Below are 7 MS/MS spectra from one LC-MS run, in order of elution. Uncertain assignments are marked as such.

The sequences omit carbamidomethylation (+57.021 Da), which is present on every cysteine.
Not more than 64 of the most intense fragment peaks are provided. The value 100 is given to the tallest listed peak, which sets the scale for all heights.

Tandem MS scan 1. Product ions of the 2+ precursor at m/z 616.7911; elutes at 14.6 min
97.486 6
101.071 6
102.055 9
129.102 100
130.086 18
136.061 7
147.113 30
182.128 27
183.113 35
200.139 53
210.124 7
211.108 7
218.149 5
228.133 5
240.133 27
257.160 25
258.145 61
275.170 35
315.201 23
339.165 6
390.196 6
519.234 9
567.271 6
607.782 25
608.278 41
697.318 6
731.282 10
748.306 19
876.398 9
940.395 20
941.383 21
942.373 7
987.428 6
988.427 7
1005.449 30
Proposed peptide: QVEKNDEDQK [near certain]
Formula: C49H81N15O22 | Cleavages seen: 7 of 9
Assignments:
97.486 6 unassigned
101.071 6 a1
102.055 9 immonium E
129.102 100 y1-H2O
130.086 18 y1-NH3
136.061 7 unassigned
147.113 30 y1
182.128 27 unassigned
183.113 35 unassigned
200.139 53 a2
210.124 7 b2-H2O
211.108 7 b2-NH3
218.149 5 unassigned
228.133 5 b2
240.133 27 unassigned
257.160 25 y2-H2O
258.145 61 y2-NH3
275.170 35 y2
315.201 23 unassigned
339.165 6 b3-H2O
390.196 6 y3
519.234 9 y4
567.271 6 unassigned
607.782 25 p-H2O++
608.278 41 p-NH3++
697.318 6 b6-NH3
731.282 10 y6-NH3
748.306 19 y6
876.398 9 y7
940.395 20 b8-H2O
941.383 21 b8-NH3
942.373 7 unassigned
987.428 6 y8-H2O
988.427 7 y8-NH3
1005.449 30 y8

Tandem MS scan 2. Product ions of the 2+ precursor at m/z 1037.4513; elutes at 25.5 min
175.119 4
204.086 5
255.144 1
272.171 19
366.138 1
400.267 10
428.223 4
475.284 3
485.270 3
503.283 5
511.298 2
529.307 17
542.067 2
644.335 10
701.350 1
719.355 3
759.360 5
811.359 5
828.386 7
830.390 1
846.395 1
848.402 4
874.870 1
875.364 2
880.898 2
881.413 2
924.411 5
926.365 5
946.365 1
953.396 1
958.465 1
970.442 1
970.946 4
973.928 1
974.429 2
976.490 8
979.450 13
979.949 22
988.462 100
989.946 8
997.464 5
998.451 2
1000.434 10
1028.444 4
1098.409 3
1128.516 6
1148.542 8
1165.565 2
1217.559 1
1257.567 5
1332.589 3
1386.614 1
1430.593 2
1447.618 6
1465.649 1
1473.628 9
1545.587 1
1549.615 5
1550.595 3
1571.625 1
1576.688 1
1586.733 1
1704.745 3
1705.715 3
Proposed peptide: KSSSISEEKGDS(ph)DDEKPR [near certain]
Formula: C79H133N24O39P | Cleavages seen: 11 of 17
Assignments:
175.119 4 y1
204.086 5 unassigned
255.144 1 y2-NH3
272.171 19 y2
366.138 1 unassigned
400.267 10 y3
428.223 4 unassigned
475.284 3 a5
485.270 3 b5-H2O
503.283 5 b5
511.298 2 y4-H2O
529.307 17 y4
542.067 2 unassigned
644.335 10 y5
701.350 1 b7-H2O
719.355 3 b7
759.360 5 y6
811.359 5 unassigned
828.386 7 y7-H3PO4
830.390 1 b8-H2O
846.395 1 unassigned
848.402 4 b8
874.870 1 unassigned
875.364 2 unassigned
880.898 2 y16-H3PO4++
881.413 2 unassigned
924.411 5 y17-H3PO4++
926.365 5 y7
946.365 1 unassigned
953.396 1 unassigned
958.465 1 unassigned
970.442 1 unassigned
970.946 4 unassigned
973.928 1 unassigned
974.429 2 unassigned
976.490 8 b9
979.450 13 unassigned
979.949 22 unassigned
988.462 100 p-H3PO4++
989.946 8 unassigned
997.464 5 unassigned
998.451 2 unassigned
1000.434 10 y9-H3PO4
1028.444 4 p-H2O++
1098.409 3 y9
1128.516 6 y10-H3PO4
1148.542 8 b11
1165.565 2 unassigned
1217.559 1 b12-H3PO4
1257.567 5 y11-H3PO4
1332.589 3 b13-H3PO4
1386.614 1 y12-H3PO4
1430.593 2 unassigned
1447.618 6 b14-H3PO4
1465.649 1 unassigned
1473.628 9 y13-H3PO4
1545.587 1 b14
1549.615 5 unassigned
1550.595 3 unassigned
1571.625 1 y13
1576.688 1 unassigned
1586.733 1 y14-H3PO4
1704.745 3 b16-H3PO4
1705.715 3 unassigned

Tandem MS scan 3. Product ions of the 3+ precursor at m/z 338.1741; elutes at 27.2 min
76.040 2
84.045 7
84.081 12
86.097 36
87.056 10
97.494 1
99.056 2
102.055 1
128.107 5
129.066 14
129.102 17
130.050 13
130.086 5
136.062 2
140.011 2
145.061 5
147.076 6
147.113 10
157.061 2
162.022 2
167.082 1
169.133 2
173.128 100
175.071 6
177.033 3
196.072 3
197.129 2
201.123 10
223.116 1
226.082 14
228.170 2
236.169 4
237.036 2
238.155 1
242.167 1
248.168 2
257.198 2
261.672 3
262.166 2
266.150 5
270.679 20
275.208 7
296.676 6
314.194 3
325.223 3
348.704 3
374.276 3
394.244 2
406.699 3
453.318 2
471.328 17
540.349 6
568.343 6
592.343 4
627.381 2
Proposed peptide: SLSSS(ph)PVKK [near certain]
Formula: C40H74N11O17P | Cleavages seen: 5 of 8
Assignments:
76.040 2 unassigned
84.045 7 unassigned
84.081 12 immonium K-NH3
86.097 36 immonium L/I
87.056 10 unassigned
97.494 1 unassigned
99.056 2 unassigned
102.055 1 unassigned
128.107 5 unassigned
129.066 14 unassigned
129.102 17 y1-H2O
130.050 13 unassigned
130.086 5 y1-NH3
136.062 2 unassigned
140.011 2 unassigned
145.061 5 unassigned
147.076 6 int(SS-CO)
147.113 10 y1
157.061 2 int(SS-H2O)
162.022 2 unassigned
167.082 1 unassigned
169.133 2 int(PV-CO)
173.128 100 a2
175.071 6 int(SS)
177.033 3 unassigned
196.072 3 unassigned
197.129 2 int(PV)
201.123 10 b2
223.116 1 unassigned
226.082 14 unassigned
228.170 2 int(VK)
236.169 4 y4++
237.036 2 unassigned
238.155 1 unassigned
242.167 1 unassigned
248.168 2 unassigned
257.198 2 y2-H2O
261.672 3 unassigned
262.166 2 unassigned
266.150 5 unassigned
270.679 20 y5-H3PO4++
275.208 7 y2
296.676 6 unassigned
314.194 3 y6-H3PO4++
325.223 3 int(PVK)
348.704 3 unassigned
374.276 3 y3
394.244 2 unassigned
406.699 3 y7++
453.318 2 y4-H2O
471.328 17 y4
540.349 6 y5-H3PO4
568.343 6 unassigned
592.343 4 unassigned
627.381 2 y6-H3PO4

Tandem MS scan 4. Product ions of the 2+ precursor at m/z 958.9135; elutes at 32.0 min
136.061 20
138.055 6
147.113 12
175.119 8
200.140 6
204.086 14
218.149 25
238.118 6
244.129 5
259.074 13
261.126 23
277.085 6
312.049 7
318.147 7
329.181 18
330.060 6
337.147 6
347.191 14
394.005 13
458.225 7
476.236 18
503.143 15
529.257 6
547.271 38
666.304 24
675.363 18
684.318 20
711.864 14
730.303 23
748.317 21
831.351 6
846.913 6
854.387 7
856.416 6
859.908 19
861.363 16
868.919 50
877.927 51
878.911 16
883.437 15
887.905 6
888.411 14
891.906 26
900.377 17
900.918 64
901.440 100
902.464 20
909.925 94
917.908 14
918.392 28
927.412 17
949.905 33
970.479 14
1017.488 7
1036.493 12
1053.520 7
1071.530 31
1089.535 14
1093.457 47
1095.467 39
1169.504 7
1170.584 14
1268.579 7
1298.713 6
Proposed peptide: EM(ox)EDKVTS(ph)PEKAEEAK [very likely]
Formula: C75H126N19O35PS | Cleavages seen: 9 of 15
Assignments:
136.061 20 unassigned
138.055 6 unassigned
147.113 12 y1
175.119 8 unassigned
200.140 6 y2-H2O
204.086 14 unassigned
218.149 25 y2
238.118 6 unassigned
244.129 5 unassigned
259.074 13 b2-H2O
261.126 23 unassigned
277.085 6 b2
312.049 7 unassigned
318.147 7 unassigned
329.181 18 y3-H2O
330.060 6 unassigned
337.147 6 unassigned
347.191 14 y3
394.005 13 unassigned
458.225 7 y4-H2O
476.236 18 y4
503.143 15 b4-H2O
529.257 6 y5-H2O
547.271 38 y5
666.304 24 unassigned
675.363 18 y6
684.318 20 b6-CH4SO
711.864 14 unassigned
730.303 23 b6-H2O
748.317 21 b6
831.351 6 b7-H2O
846.913 6 unassigned
854.387 7 unassigned
856.416 6 unassigned
859.908 19 unassigned
861.363 16 unassigned
868.919 50 unassigned
877.927 51 unassigned
878.911 16 unassigned
883.437 15 y8-H2O
887.905 6 unassigned
888.411 14 unassigned
891.906 26 unassigned
900.377 17 unassigned
900.918 64 unassigned
901.440 100 unassigned
902.464 20 unassigned
909.925 94 p-H3PO4++
917.908 14 unassigned
918.392 28 b8-H3PO4
927.412 17 unassigned
949.905 33 p-H2O++
970.479 14 y9-H3PO4
1017.488 7 unassigned
1036.493 12 unassigned
1053.520 7 unassigned
1071.530 31 y10-H3PO4
1089.535 14 unassigned
1093.457 47 unassigned
1095.467 39 unassigned
1169.504 7 y10
1170.584 14 y11-H3PO4
1268.579 7 y11
1298.713 6 unassigned

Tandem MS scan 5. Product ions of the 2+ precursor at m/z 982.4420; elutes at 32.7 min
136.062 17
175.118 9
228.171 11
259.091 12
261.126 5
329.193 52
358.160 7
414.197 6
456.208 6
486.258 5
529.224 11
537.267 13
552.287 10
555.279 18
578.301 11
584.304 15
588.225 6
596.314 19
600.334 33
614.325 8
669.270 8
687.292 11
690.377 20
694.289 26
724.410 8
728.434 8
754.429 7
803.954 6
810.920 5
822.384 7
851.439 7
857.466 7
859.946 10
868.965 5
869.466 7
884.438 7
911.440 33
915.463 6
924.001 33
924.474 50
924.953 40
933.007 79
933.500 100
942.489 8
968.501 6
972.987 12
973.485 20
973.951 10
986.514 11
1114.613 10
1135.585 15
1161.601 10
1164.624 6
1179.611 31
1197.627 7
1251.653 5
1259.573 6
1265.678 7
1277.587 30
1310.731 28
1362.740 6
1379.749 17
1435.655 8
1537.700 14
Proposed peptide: VGEQDSAPTQEKPTS(ph)PGR [very likely]
Formula: C77H127N24O34P | Cleavages seen: 7 of 17
Assignments:
136.062 17 unassigned
175.118 9 y1
228.171 11 unassigned
259.091 12 unassigned
261.126 5 unassigned
329.193 52 y3
358.160 7 unassigned
414.197 6 b4
456.208 6 int(PTQE)
486.258 5 unassigned
529.224 11 b5
537.267 13 unassigned
552.287 10 unassigned
555.279 18 unassigned
578.301 11 unassigned
584.304 15 int(PTQEK)
588.225 6 unassigned
596.314 19 y6-H3PO4
600.334 33 unassigned
614.325 8 unassigned
669.270 8 unassigned
687.292 11 b7
690.377 20 unassigned
694.289 26 y6
724.410 8 y7-H3PO4
728.434 8 unassigned
754.429 7 unassigned
803.954 6 unassigned
810.920 5 unassigned
822.384 7 y7
851.439 7 unassigned
857.466 7 unassigned
859.946 10 unassigned
868.965 5 unassigned
869.466 7 unassigned
884.438 7 unassigned
911.440 33 unassigned
915.463 6 unassigned
924.001 33 unassigned
924.474 50 unassigned
924.953 40 unassigned
933.007 79 unassigned
933.500 100 unassigned
942.489 8 unassigned
968.501 6 unassigned
972.987 12 unassigned
973.485 20 unassigned
973.951 10 unassigned
986.514 11 unassigned
1114.613 10 unassigned
1135.585 15 unassigned
1161.601 10 unassigned
1164.624 6 unassigned
1179.611 31 y11-H3PO4
1197.627 7 unassigned
1251.653 5 unassigned
1259.573 6 y11-H2O
1265.678 7 unassigned
1277.587 30 y11
1310.731 28 unassigned
1362.740 6 unassigned
1379.749 17 unassigned
1435.655 8 y13
1537.700 14 b15-H3PO4

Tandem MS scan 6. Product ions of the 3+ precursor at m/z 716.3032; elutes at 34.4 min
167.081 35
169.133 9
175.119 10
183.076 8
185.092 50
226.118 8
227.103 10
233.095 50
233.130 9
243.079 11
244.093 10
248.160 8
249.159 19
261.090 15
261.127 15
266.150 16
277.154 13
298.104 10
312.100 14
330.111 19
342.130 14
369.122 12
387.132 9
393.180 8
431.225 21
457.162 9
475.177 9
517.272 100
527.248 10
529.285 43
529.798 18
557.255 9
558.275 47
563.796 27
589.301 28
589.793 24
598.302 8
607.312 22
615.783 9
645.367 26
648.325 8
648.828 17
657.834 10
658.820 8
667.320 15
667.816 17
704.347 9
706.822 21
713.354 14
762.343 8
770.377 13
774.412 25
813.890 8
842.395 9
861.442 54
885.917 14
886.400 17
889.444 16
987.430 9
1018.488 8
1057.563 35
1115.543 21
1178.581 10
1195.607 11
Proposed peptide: EMSGSNETSS(ph)PVSEKPSASR [very likely]
Formula: C81H136N25O39PS | Cleavages seen: 8 of 19
Assignments:
167.081 35 int(PS-H2O)
169.133 9 unassigned
175.119 10 y1
183.076 8 unassigned
185.092 50 int(PS)
226.118 8 unassigned
227.103 10 unassigned
233.095 50 a2
233.130 9 unassigned
243.079 11 b2-H2O
244.093 10 int(NE)
248.160 8 unassigned
249.159 19 unassigned
261.090 15 b2
261.127 15 unassigned
266.150 16 unassigned
277.154 13 unassigned
298.104 10 unassigned
312.100 14 unassigned
330.111 19 b3-H2O
342.130 14 unassigned
369.122 12 unassigned
387.132 9 b4-H2O
393.180 8 unassigned
431.225 21 y8++
457.162 9 unassigned
475.177 9 unassigned
517.272 100 y5
527.248 10 unassigned
529.285 43 y10++
529.798 18 unassigned
557.255 9 unassigned
558.275 47 unassigned
563.796 27 y11-H3PO4++
589.301 28 unassigned
589.793 24 unassigned
598.302 8 unassigned
607.312 22 y12-H3PO4++
615.783 9 unassigned
645.367 26 y6
648.325 8 unassigned
648.828 17 unassigned
657.834 10 y13-H3PO4++
658.820 8 unassigned
667.320 15 unassigned
667.816 17 unassigned
704.347 9 unassigned
706.822 21 y13++
713.354 14 unassigned
762.343 8 y14-H2O++
770.377 13 unassigned
774.412 25 y7
813.890 8 unassigned
842.395 9 unassigned
861.442 54 y8
885.917 14 unassigned
886.400 17 unassigned
889.444 16 unassigned
987.430 9 unassigned
1018.488 8 unassigned
1057.563 35 y10
1115.543 21 unassigned
1178.581 10 unassigned
1195.607 11 unassigned

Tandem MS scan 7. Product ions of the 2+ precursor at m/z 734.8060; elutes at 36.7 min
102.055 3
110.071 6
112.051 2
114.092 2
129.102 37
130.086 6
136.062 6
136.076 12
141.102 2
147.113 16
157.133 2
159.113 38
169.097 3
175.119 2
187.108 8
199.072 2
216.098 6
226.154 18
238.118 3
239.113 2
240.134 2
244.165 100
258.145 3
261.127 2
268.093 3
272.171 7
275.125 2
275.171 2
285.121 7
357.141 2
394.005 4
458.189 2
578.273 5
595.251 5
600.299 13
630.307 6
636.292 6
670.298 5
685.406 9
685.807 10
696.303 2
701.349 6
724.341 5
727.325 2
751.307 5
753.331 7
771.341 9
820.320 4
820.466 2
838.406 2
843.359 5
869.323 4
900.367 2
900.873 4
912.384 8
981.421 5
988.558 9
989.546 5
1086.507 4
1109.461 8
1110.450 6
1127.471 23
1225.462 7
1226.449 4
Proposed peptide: SQS(ph)FTHTPSGDPK [likely]; SQSFT(ph)HTPSGDPK [long shot]
Assignments (best match):
102.055 3 unassigned
110.071 6 immonium H
112.051 2 unassigned
114.092 2 unassigned
129.102 37 y1-H2O
130.086 6 y1-NH3
136.062 6 unassigned
136.076 12 unassigned
141.102 2 unassigned
147.113 16 y1
157.133 2 unassigned
159.113 38 unassigned
169.097 3 unassigned
175.119 2 unassigned
187.108 8 unassigned
199.072 2 b2-NH3
216.098 6 b2
226.154 18 y2-H2O
238.118 3 unassigned
239.113 2 int(TH)
240.134 2 unassigned
244.165 100 y2
258.145 3 unassigned
261.127 2 unassigned
268.093 3 unassigned
272.171 7 unassigned
275.125 2 unassigned
275.171 2 unassigned
285.121 7 b3-H3PO4
357.141 2 int(PSGD)
394.005 4 unassigned
458.189 2 unassigned
578.273 5 y11-H3PO4++
595.251 5 unassigned
600.299 13 y6
630.307 6 unassigned
636.292 6 unassigned
670.298 5 b6-H3PO4
685.406 9 unassigned
685.807 10 unassigned
696.303 2 unassigned
701.349 6 y7
724.341 5 unassigned
727.325 2 unassigned
751.307 5 unassigned
753.331 7 unassigned
771.341 9 b7-H3PO4
820.320 4 unassigned
820.466 2 unassigned
838.406 2 y8
843.359 5 unassigned
869.323 4 b7
900.367 2 unassigned
900.873 4 unassigned
912.384 8 unassigned
981.421 5 unassigned
988.558 9 unassigned
989.546 5 unassigned
1086.507 4 unassigned
1109.461 8 unassigned
1110.450 6 unassigned
1127.471 23 b11-H3PO4
1225.462 7 b11
1226.449 4 unassigned

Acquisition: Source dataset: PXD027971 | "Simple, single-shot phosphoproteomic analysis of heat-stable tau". Species in the dataset: Macaca mulatta and Rattus norvegicus. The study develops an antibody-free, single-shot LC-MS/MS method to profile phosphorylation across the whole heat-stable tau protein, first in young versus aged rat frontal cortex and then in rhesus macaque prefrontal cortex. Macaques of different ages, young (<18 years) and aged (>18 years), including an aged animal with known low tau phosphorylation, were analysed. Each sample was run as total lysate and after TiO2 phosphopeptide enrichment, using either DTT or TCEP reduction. Cleaved with trypsin. The data come from Q Exactive.